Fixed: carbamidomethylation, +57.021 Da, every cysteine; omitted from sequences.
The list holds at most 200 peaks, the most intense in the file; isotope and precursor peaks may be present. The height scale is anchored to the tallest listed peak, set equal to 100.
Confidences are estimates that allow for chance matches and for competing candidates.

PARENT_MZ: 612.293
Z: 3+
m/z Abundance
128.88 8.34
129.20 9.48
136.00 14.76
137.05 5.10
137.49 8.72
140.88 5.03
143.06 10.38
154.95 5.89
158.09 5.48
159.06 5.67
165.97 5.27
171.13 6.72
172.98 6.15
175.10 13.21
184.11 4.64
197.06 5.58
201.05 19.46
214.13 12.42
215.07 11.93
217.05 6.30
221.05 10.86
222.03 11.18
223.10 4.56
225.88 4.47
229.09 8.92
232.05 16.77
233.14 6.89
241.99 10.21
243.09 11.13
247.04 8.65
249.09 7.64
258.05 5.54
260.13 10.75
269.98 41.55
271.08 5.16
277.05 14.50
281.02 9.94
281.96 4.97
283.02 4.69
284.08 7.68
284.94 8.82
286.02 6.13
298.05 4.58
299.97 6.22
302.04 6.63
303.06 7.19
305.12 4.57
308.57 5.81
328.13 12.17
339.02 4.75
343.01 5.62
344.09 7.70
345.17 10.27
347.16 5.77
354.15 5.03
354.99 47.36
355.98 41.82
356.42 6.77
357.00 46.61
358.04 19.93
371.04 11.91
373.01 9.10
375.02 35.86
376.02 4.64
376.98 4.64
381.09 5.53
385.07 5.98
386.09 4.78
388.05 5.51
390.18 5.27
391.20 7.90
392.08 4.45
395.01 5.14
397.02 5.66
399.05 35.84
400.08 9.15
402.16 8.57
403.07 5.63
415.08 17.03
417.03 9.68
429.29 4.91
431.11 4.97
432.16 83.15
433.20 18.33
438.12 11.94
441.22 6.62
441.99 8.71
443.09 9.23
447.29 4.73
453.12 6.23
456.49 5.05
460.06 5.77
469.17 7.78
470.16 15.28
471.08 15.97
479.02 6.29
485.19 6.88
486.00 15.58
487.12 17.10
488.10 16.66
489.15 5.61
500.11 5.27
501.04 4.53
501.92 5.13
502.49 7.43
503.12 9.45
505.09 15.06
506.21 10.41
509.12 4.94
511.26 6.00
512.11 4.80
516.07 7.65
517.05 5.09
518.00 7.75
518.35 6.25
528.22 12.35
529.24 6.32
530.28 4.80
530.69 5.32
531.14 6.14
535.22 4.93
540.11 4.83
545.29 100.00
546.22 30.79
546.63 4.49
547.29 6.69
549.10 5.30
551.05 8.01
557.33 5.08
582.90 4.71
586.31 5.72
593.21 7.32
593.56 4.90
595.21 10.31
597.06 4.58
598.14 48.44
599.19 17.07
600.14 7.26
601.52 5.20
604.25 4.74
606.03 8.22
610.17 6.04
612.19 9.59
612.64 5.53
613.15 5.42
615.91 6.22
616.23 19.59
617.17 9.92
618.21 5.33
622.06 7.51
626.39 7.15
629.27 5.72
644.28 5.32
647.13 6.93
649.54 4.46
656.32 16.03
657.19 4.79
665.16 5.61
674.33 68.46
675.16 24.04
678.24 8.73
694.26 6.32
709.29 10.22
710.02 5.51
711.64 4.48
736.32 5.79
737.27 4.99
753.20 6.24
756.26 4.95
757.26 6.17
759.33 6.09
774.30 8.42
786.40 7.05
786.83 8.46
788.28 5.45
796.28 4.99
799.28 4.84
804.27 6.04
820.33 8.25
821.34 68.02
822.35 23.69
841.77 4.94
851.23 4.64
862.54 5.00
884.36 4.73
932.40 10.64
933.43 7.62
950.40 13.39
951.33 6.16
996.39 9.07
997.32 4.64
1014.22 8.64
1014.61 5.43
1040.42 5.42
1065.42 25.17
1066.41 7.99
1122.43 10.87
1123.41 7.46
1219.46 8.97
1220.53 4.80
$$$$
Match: QMDLQPGDEFEISLGR
Confidence in the match: confident, 99%
Mods: none
Chemical formula: C78H123N21O28S
Bond coverage: 13 of 15
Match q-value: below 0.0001
Protein: Transcriptional regulator AbrB (Tery_1859, Q114F9)
Position in protein: 99-114
Peak annotations: y1 at 175.10, y2 at 232.05, y3 at 345.17, y4 at 432.16, y5 at 545.29, y6 at 674.33, y7 at 821.34, y8 at 950.40, y9 at 1065.42, y10 at 1122.43, y11 at 1219.46, b2 at 260.13, b3 at 375.02, b5 at 616.23, b8++ at 443.09, y3-NH3 at 328.13, y5-NH3 at 528.22, y6-H2O at 656.32, b2-H2O at 241.99, b3-H2O at 357.00, b4-H2O at 470.16, b4-NH3 at 471.08, b5-H2O at 598.14, b3 iso1 at 376.02, y4 iso1 at 433.20, y5 iso1 at 546.22, b5 iso1 at 617.17, y6-H2O iso1 at 657.19, y6 iso1 at 675.16, y7 iso1 at 822.35, y8 iso1 at 951.33, y9 iso1 at 1066.41, y10 iso1 at 1123.41, y11 iso1 at 1220.53

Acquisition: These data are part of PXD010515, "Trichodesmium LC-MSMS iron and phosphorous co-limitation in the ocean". Sample: Trichodesmium erythraeum IMS101. Sample details: strain: IMS101. The protease here was trypsin. Spectra were acquired on Orbitrap Fusion. Expect fragment mass errors of up to 0.5 m/z.